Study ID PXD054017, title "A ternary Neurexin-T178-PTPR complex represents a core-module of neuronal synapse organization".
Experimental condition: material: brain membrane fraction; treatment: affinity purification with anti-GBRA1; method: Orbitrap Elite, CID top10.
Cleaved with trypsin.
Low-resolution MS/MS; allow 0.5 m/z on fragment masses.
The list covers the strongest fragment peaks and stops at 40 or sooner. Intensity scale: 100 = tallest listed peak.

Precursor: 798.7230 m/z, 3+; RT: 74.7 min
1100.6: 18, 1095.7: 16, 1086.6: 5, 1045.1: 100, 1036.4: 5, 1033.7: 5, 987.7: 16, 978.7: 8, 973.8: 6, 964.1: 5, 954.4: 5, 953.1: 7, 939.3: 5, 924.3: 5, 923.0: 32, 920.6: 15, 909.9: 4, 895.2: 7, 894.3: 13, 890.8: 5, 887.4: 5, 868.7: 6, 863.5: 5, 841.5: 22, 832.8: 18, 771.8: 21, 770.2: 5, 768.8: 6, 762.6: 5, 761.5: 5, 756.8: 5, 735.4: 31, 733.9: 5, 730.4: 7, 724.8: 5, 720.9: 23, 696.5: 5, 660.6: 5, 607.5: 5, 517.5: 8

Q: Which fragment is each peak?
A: 607.5 y5+ | 735.4 y7+ | 863.5 y8+ | 920.6 y9+ | 1033.7 y10+ | 517.5 y10++ | 720.9 y13++ | 923.0 y16++ | 987.7 y17++ | 1045.1 y18++ | 1095.7 y19++ | 954.4 b7+ | 894.3 b15++ | 978.7 y17-H2O++ | 1100.6 b8-NH3+ | 832.8 y15-H2O++ or y15-NH3++ | 841.5 y15++ or b6+

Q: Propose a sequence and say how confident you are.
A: [Carbamidomethyl]-FTDEYQLYEDIGKGAFSVVR
Confidence: 85%
Not ruled out: n/a

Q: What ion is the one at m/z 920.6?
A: The annotation at m/z 920.6 is y9+, which stands for the last 9 residues (GKGAFSVVR), charge 1+.

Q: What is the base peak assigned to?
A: The signal at m/z 1045.1 corresponds to y18++, namely the last 18 residues (DEYQLYEDIGKGAFSVVR), charge 2+.

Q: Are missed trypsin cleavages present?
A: 1, on the C-terminal side of K13.